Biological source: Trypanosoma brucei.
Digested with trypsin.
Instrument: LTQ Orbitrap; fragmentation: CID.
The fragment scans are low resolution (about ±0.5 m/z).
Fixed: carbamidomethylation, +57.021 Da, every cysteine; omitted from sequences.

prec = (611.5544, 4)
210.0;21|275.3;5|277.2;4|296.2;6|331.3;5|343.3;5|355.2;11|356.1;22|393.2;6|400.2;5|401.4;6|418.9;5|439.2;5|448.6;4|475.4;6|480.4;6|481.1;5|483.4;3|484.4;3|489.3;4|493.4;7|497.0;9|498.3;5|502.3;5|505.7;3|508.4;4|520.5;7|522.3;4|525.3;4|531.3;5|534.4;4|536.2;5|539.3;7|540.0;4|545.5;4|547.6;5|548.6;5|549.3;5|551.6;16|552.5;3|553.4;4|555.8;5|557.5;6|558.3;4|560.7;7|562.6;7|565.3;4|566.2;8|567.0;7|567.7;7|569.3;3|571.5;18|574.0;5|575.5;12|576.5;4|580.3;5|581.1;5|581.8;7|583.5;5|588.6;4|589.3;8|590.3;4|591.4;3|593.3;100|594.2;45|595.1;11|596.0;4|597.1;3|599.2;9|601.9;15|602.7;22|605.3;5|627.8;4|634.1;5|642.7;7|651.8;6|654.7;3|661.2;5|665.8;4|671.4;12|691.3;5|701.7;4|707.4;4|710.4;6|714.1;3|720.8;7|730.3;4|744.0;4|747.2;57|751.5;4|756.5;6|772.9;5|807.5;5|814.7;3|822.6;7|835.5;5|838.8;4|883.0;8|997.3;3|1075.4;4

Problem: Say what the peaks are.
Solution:
* 356.1 = y6(2+)
* 571.5 = y10(2+)
* 710.4 = y6
* 747.2 = y21-H2O(3+) or y14-H2O(2+)
* 883.0 = y17-H2O(2+)

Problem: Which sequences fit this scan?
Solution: SVVM[Oxidation]EVLGTAVSIGCTIDGEHPR
ID confidence: confident

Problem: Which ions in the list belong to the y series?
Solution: y6 and y10.

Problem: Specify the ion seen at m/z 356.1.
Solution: At m/z 356.1: y6(2+), corresponding to the last 6 residues (DGEHPR), charge 2+.